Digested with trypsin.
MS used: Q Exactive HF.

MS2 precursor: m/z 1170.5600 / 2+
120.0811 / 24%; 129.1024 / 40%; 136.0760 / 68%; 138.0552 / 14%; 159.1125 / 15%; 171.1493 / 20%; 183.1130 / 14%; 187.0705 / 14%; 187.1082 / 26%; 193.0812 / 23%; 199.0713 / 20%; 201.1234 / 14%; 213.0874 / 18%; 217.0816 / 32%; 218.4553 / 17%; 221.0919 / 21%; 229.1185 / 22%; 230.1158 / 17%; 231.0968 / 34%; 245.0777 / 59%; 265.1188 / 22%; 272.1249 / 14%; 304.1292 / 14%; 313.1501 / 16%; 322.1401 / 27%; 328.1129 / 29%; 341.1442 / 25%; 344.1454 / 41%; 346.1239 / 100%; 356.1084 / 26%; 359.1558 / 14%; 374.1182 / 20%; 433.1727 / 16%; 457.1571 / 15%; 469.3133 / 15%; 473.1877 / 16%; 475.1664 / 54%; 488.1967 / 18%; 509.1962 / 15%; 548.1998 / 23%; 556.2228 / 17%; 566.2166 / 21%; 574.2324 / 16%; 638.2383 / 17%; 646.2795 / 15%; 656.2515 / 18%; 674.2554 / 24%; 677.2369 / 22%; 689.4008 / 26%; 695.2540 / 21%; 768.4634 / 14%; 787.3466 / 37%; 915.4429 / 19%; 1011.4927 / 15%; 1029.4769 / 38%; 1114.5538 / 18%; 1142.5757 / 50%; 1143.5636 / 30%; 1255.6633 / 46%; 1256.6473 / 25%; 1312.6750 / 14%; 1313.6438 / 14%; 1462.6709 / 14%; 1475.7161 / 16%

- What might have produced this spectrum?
  1. AASEEGELKNILGYTEDEVVSS [almost certain, 99%]

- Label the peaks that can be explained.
  136.0760 [imm. Y] | 193.0812 [y2+] | 230.1158 [b3+] | 304.1292 [internal GYT-H2O] | 322.1401 [internal GYT] | 328.1129 [internal SEE-H2O] | 341.1442 [b4-H2O+] | 344.1454 [internal DEV] | 346.1239 [internal SEE] | 356.1084 [internal EDE-H2O] | 359.1558 [b4+] | 374.1182 [internal EDE] | 469.3133 [internal LKNI] | 473.1877 [internal EDEV] | 475.1664 [internal TEDE] | 488.1967 [b5+] | 656.2515 [b7-H2O+] | 674.2554 [b7+] | 787.3466 [b8+] | 915.4429 [b9+] | 1011.4927 [b10-H2O+] | 1029.4769 [b10+] | 1142.5757 [b11+] | 1255.6633 [b12+] | 1312.6750 [b13+] | 1475.7161 [b14+]

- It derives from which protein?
  Glyceraldehyde-3-phosphate dehydrogenase (ALT_6123, A0AAN4PME7, Aspergillus lentulus), residues 264 to 285 (other genes whose proteins hold it: 1).

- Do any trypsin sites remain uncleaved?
  Missed sites: 1, after K9.

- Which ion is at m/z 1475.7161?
  mz=1475.7161; ion=b14+; description=the first 14 residues (AASEEGELKNILGY), charge 1+